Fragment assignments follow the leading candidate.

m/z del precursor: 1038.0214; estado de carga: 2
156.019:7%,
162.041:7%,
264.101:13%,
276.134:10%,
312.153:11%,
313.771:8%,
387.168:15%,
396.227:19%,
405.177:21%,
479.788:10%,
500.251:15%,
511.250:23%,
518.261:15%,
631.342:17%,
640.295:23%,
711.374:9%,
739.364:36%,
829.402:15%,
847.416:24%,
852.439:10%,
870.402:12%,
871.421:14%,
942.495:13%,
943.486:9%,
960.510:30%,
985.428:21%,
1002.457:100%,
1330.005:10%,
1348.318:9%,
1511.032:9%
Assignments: {"y2": 264.101, "y9": 1002.457, "b3": 405.177, "b4": 518.261, "b5": 631.342, "b7": 847.416, "b8": 960.510, "y9-NH3": 985.428, "b3-H2O": 387.168, "b4-H2O": 500.251, "b7-H2O": 829.402, "b8-H2O": 942.495, "b8-NH3": 943.486, "int. FQ": 276.134, "int. PGLQ": 396.227, "int. PGLQD": 511.250, "int. PGLQDE": 640.295}
Match: EFQIIDTLLPGLQDEVMN, fairly high
Modified residues: none
Elemental formula: C92H147N21O31S
Precursor mass error: -0.5 ppm
Bonds covered: 7 of 17
Source protein: Small ribosomal subunit protein uS5 (RPS2, P25443)
Location: 65-82

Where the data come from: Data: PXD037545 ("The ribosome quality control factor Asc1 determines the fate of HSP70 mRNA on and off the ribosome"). The material is from Saccharomyces cerevisiae. Sample details: strain: BY4741; material: cell lysate; genotype: Asc1-3xFLAG tagged; treatment: heat shock 42°C; time: 1 h; medium: YPD; extract: anti-FLAG immunoprecipitation. The digesting enzyme was trypsin. Recorded on Orbitrap Fusion.